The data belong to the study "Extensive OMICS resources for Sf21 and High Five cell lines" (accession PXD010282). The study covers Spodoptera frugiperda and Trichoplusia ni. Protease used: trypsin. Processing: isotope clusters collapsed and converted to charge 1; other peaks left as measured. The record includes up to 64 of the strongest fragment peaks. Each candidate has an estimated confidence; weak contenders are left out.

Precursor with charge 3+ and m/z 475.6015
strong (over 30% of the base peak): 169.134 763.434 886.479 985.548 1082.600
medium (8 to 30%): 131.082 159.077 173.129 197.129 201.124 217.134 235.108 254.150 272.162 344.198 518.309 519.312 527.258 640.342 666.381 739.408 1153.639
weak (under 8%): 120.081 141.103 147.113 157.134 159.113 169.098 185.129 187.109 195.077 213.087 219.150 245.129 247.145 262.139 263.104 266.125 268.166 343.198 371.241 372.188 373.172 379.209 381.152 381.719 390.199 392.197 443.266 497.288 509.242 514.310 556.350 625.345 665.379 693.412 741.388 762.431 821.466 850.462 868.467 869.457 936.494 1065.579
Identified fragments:
147.113: y1 +K
262.139: y2 +D
390.199: y3 +Q
527.258: y4 +H
640.342: y5 +L
739.408: y6 +V
886.479: y7 +F
985.548: y8 +V
1082.600: y9 +P
1153.639: y10 +A
159.077: b2 +AS
272.162: b3 +L
343.198: b4 +A
518.309: b10 2+
372.188: y3-H2O
373.172: y3-NH3
509.242: y4-H2O
868.467: y7-H2O
869.457: y7-NH3
1065.579: y9-NH3
625.345: y11-NH3 2+
254.150: b3-H2O
131.082: a2
141.103: internal-AP-CO
157.134: internal-LA-CO
169.098: internal-AP
169.134: internal-PV-CO
173.129: internal-SL-CO
185.129: internal-LA
197.129: internal-PV
201.124: internal-SL
219.150: internal-VF-CO
247.145: internal-VF
266.125: internal-HQ
268.166: internal-APV
344.198: internal-PVF
379.209: internal-LHQ
381.152: internal-HQD
443.266: internal-PVFV
497.288: internal-FVLH
556.350: internal-PVFVL
693.412: internal-PVFVLH
120.081: F immonium
Peptide: ASLAPVFVLHQDK (0.99)
Modified residues: none
Elemental formula: C66H105N17O18
Calculated mass: 1423.7823 Da
Matched intensity: 77%
Bonds covered: 11 of 12
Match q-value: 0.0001
Protein match: Nicotinamide riboside kinase 2 (LOC113499192, A0A7E5W418)
Protein positions: 42-54
Species: Trichoplusia ni
Neutral mass: 1423.783 Da